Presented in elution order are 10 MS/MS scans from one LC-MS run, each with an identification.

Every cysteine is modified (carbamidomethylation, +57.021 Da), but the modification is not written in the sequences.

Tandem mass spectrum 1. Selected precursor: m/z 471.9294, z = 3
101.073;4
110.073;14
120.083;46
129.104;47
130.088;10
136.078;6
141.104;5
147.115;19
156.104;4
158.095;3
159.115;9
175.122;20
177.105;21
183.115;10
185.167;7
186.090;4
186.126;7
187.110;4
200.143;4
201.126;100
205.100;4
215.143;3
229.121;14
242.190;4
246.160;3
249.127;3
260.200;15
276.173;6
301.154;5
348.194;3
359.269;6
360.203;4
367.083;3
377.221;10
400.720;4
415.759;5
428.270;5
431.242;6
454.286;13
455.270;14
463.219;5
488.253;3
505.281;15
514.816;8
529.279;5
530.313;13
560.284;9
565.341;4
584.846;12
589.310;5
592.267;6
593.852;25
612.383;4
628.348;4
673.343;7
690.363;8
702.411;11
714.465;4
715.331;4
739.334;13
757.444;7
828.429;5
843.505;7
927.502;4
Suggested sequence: FKVTTFGQQTTR (0.90)
Elemental formula: C63H100N18O19 | Explained intensity: 19% | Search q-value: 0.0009 | Neutral mass: 1412.766 Da | Residues whose order the peaks leave open: F1-K2, V3-F6, G7-Q8
Annotated peaks:
- 120.083: imm(F)
- 175.122: y1
- 505.281: y4
- 377.221: y3
- 690.363: y6
- 673.343: y6-17
- 276.173: b2
- 101.073: imm(Q)
- 488.253: y4-17
- 158.095: y1-17

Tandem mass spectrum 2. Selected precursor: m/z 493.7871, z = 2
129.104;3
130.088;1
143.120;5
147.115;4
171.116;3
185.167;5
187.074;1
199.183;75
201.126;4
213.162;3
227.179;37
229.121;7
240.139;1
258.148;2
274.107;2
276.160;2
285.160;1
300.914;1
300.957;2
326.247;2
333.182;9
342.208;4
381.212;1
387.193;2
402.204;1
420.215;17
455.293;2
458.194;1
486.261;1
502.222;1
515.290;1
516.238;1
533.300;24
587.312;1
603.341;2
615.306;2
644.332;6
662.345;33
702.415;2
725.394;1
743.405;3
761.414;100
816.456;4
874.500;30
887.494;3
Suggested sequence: VANVEDVLK (0.90)
Elemental formula: C43H75N11O15 | Explained intensity: 7% | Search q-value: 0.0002 | Neutral mass: 985.560 Da | Residues whose order the peaks leave open: E5-L8
Annotated peaks:
- 143.120: a2
- 816.456: y7
- 147.115: y1
- 887.494: y8
- 129.104: y1-18
- 171.116: b2
- 603.341: y5
- 702.415: y6
- 130.088: y1-17
- 285.160: b3
Probable co-eluting peptide: ILVELSGEK (2+), giving b2 227.179, y2 276.160, b3 326.247, y3 333.182, y4 420.215, b4 455.293, y5 533.300, y6 662.345, y7 761.414, y8 874.500

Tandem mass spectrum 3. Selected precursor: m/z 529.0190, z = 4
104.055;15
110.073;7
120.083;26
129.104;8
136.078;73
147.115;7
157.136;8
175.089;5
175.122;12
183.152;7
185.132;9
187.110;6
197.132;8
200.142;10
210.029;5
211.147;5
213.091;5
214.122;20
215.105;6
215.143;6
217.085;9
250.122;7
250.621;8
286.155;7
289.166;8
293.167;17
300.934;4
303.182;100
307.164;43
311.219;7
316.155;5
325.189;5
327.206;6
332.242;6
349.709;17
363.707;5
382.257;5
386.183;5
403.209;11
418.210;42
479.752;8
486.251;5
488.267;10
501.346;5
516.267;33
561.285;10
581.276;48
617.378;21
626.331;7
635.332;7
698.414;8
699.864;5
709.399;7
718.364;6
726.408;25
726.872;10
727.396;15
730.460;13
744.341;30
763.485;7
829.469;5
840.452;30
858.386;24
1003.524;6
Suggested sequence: IAETEKYPHVTFFM(+15.99)NGGR (0.90)
Elemental formula: C95H141N25O28S | Explained intensity: 26% | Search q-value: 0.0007 | Neutral mass: 2112.047 Da | Residues whose order the peaks leave open: I1-A2, E3-Y7, P8-T11, F12-M14
Annotated peaks:
- 136.078: imm(Y)
- 418.210: b7^2
- 120.083: imm(F)
- 104.055: imm(M)
- 175.122: y1
- 403.209: y4
- 185.132: b2
- 289.166: y3
- 157.136: a2
- 626.331: b11-18^2
- 110.073: imm(H)
- 635.332: b11^2
- 386.183: y4-17
- 699.864: b12-18^2
- 486.251: y5-64
Probable co-eluting peptide: MDRLPLNYYDQR (3+), giving y2 303.182, b4 516.267, y4 581.276, b6 726.408, y5 744.341, b7 840.452, y6 858.386

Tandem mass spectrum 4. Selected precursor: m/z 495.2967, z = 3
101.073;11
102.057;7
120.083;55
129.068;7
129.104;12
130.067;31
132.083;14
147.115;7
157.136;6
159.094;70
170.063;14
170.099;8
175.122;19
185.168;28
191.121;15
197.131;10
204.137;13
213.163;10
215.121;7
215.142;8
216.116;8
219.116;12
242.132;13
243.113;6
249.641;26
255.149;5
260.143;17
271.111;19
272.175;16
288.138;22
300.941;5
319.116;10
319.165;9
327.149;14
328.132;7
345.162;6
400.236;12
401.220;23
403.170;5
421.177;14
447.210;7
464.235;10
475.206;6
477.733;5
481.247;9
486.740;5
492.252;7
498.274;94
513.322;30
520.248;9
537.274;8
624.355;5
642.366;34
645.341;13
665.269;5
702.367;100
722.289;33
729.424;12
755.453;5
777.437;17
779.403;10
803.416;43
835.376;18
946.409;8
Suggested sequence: TKVTIDALEIQPR (0.90)
Elemental formula: C65H114N18O21 | Explained intensity: 14% | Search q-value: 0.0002 | Neutral mass: 1482.868 Da | Residues whose order the peaks leave open: T1-A7
Annotated peaks:
- 642.366: y5
- 513.322: y4
- 175.122: y1
- 272.175: y2
- 729.424: b7
- 400.236: y3
- 101.073: imm(Q)
- 102.057: imm(E)
- 255.149: y2-17
- 624.355: y5-18
- 755.453: y6
Probable co-eluting peptide: WTGFPPER (2+), giving b2 288.138, b3 345.162, y3 401.220, y4 498.274, y5 645.341, y6 702.367, y7 803.416

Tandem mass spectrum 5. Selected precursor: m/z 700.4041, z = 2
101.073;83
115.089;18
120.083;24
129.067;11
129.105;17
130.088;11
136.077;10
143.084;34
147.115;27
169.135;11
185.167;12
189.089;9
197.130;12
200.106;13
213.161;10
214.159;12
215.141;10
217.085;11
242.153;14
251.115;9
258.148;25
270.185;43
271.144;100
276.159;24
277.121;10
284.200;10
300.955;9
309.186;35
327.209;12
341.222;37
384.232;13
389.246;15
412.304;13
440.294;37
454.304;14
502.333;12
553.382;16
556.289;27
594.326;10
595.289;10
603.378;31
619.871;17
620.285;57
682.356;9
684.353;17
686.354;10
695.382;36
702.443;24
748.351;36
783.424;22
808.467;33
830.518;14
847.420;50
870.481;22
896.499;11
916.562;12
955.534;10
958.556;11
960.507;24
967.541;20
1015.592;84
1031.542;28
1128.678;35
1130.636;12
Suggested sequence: VGIVAIVQPGGSM(+15.99)R (0.90)
Elemental formula: C60H106N18O18S | Explained intensity: 36% | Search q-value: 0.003 | Neutral mass: 1398.794 Da | Residues whose order the peaks leave open: V1-I3, P9-R14
Annotated peaks:
- 101.073: imm(Q)
- 620.285: y6
- 847.420: y8
- 270.185: b3
- 341.222: internal-IVQ
- 440.294: b5
- 748.351: y7
- 1031.542: y10
- 556.289: y6-64
- 960.507: y9
- 783.424: y8-64
- 967.541: y10-64
- 684.353: y7-64
- 129.105: a2
- 553.382: b6
- 284.200: internal-IVA
Probable co-eluting peptide: AAQLGQQVTLIEK (2+), giving b2 143.084, y1 147.115, b3 271.144, y2 276.159, b4 384.232, y3 389.246, y4 502.333, y5 603.378, y9 1015.592, y10 1128.678

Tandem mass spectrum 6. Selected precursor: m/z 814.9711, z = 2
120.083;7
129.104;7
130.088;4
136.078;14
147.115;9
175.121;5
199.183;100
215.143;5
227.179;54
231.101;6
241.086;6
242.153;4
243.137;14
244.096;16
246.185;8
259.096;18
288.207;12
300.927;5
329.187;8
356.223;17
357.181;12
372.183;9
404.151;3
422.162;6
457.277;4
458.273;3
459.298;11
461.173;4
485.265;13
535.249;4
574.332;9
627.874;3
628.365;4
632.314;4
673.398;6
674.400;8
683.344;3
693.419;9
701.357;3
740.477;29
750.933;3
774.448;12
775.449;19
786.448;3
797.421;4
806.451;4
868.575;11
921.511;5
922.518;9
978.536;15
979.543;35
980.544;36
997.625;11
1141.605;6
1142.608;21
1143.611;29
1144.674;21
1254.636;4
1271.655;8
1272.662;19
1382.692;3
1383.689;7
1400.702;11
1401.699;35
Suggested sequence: GADLQFEKPILELR (0.90)
Elemental formula: C74H121N19O22 | Explained intensity: 20% | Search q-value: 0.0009 | Neutral mass: 1627.928 Da | Residues whose order the peaks leave open: P9-E12
Annotated peaks:
- 740.477: y6
- 1144.674: y9
- 244.096: b3
- 288.207: y2
- 357.181: b4
- 868.575: y7
- 997.625: y8
- 693.419: y11^2
- 329.187: a4
- 120.083: imm(F)
- 175.121: y1
- 628.365: y10-17^2
- 632.314: b6
- 806.451: parent-17^2
- 750.933: y12^2
- 786.448: y13^2
- 627.874: y10-18^2
Probable co-eluting peptide: IIEEYGFTVDNVVK (2+), giving y1 147.115, b2 227.179, y2 246.185, b3 356.223, y4 459.298, b4 485.265, y6 673.398, y7 774.448, y8 921.511, y9 978.536, y10 1141.605

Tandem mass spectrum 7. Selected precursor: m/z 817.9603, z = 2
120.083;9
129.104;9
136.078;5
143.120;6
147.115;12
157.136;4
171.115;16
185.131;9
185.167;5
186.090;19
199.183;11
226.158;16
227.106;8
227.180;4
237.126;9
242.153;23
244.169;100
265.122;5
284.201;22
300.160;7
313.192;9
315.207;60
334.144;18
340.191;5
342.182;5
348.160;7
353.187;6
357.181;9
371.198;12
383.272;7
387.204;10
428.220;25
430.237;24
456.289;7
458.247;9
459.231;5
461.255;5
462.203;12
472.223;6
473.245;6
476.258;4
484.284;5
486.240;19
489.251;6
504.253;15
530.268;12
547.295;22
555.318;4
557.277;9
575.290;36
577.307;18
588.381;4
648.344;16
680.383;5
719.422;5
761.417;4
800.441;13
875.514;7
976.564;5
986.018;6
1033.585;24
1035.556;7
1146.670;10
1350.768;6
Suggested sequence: ANVGFIGTGVMGTGIIK (0.90)
Elemental formula: C73H123N19O21S | Explained intensity: 16% | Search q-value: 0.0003 | Neutral mass: 1633.906 Da | Residues whose order the peaks leave open: A1-N2, G9-V10, G12-I16
Annotated peaks:
- 1033.585: y11
- 186.090: b2
- 147.115: y1
- 1146.670: y12
- 120.083: imm(F)
- 129.104: y1-18
- 875.514: y9
- 472.223: b5-17
- 489.251: b5
- 1350.768: y14
- 461.255: a5
- 719.422: y7
- 342.182: b4
- 976.564: y10
- 588.381: y6

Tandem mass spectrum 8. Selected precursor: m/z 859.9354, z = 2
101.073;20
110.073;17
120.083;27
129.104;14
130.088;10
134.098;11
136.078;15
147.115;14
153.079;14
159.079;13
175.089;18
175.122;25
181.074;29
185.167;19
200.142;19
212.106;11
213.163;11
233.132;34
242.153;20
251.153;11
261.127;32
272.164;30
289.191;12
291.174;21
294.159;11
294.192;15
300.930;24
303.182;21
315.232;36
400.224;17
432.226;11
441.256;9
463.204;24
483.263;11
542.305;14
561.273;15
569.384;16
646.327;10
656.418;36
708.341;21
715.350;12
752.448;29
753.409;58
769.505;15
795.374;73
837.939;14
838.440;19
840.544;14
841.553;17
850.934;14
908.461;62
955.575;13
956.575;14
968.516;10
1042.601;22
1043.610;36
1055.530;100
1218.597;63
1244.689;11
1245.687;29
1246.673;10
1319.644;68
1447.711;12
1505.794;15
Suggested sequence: TGLQTYFLSFEEGAR (0.99)
Elemental formula: C78H115N19O25 | Explained intensity: 45% | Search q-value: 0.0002 | Neutral mass: 1717.856 Da | Residues whose order the peaks leave open: T1-G2, G13-A14
Annotated peaks:
- 1055.530: y9
- 795.374: y7
- 1319.644: y11
- 1218.597: y10
- 908.461: y8
- 272.164: b3
- 120.083: imm(F)
- 175.122: y1
- 303.182: y3
- 708.341: y6
- 242.153: internal-LQ
- 101.073: imm(Q)
- 400.224: b4
- 136.078: imm(Y)
- 561.273: y5
- 850.934: parent-18^2
- 159.079: b2
- 715.350: y12-18^2
- 1447.711: y12
- 483.263: b5-18
- 432.226: y4
- 646.327: b6-18

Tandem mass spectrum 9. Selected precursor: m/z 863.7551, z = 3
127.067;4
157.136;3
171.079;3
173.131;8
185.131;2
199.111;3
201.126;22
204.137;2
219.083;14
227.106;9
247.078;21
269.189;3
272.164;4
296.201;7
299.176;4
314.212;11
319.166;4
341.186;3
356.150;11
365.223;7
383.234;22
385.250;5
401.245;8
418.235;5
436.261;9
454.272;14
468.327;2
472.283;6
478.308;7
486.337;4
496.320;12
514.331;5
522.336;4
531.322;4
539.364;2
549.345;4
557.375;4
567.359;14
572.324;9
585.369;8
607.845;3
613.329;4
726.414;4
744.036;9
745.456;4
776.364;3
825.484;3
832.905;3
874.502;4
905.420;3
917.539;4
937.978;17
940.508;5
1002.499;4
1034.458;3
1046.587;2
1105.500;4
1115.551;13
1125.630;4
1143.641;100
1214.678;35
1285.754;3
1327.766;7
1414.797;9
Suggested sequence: DMLPEEPIIDFALAEHYNQMGR (0.90)
Elemental formula: C114H173N29O36S2 | Explained intensity: 17% | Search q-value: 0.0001 | Neutral mass: 2588.243 Da | Residues whose order the peaks leave open: D1-M2, P4-E5, P7-I8, D10-L13, H16-R22
Annotated peaks:
- 247.078: b2
- 937.978: y16^2
- 219.083: a2
- 1115.551: y19^2
- 744.036: y19^3
- 1002.499: y17^2
- 1105.500: y9
- 776.364: y13^2
- 905.420: y7
- 1034.458: y8
- 832.905: y14^2
Probable co-eluting peptide: SLLSLAPETATLIVDGK (2+), giving b2 201.126, y2 204.137, b3 314.212, y3 319.166, b4 401.245, y4 418.235, b5 514.331, y5 531.322, b6 585.369, y7 745.456, y9 917.539, y10 1046.587, y11 1143.641, y12 1214.678, y13 1327.766, y14 1414.797

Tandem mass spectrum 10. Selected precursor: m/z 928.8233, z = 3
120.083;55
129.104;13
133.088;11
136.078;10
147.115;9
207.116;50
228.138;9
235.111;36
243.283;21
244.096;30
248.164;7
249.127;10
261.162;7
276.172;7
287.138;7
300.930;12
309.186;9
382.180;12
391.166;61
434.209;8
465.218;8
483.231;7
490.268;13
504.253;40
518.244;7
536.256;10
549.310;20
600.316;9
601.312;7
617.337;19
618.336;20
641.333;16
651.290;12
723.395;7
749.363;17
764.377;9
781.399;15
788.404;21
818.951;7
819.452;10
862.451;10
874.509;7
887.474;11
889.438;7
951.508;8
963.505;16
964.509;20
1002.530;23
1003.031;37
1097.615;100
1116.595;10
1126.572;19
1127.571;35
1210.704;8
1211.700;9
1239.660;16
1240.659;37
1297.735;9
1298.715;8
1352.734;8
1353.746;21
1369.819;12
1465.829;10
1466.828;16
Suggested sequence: SFFTANIFGYGGGPASIPLVFHEVEK (0.99)
Elemental formula: C133H190N30O36 | Explained intensity: 53% | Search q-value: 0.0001 | Neutral mass: 2783.448 Da | Residues whose order the peaks leave open: S1-F2, A5-I7, F8-Y10, P14-A15, P18-L19, H22-E25
Annotated peaks:
- 1097.615: y9
- 120.083: imm(F)
- 207.116: a2
- 1003.031: y19^2 M+1
- 235.111: b2
- 1002.530: y19^2
- 788.404: y6
- 549.310: y9^2
- 641.333: y5
- 1466.828: y13 M+1
- 781.399: b7
- 129.104: y1-18
- 382.180: b3
- 651.290: b6-17
- 887.474: y7
- 136.078: imm(Y)
- 249.127: internal-FT
- 819.452: y16^2 M+1
- 1465.829: y13
- 536.256: b5-18
- 228.138: internal-NI
- 147.115: y1
- 1297.735: y11
- 1211.700: y10 M+1
- 764.377: b7-17
- 1210.704: y10
- 465.218: b4-18
- 434.209: internal-FTAN
- 818.951: y16^2
- 483.231: b4
- 723.395: internal-PLVFHE
- 287.138: internal-TAN
- 261.162: internal-IF

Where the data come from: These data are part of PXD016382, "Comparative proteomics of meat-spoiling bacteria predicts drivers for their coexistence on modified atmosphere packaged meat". Experimental condition: material: bacterial cells; medium: meat simulation medium; time: exponential growth phase. The peptides result from digestion with trypsin. MS/MS on Q Exactive HF-X, fragmentation by HCD.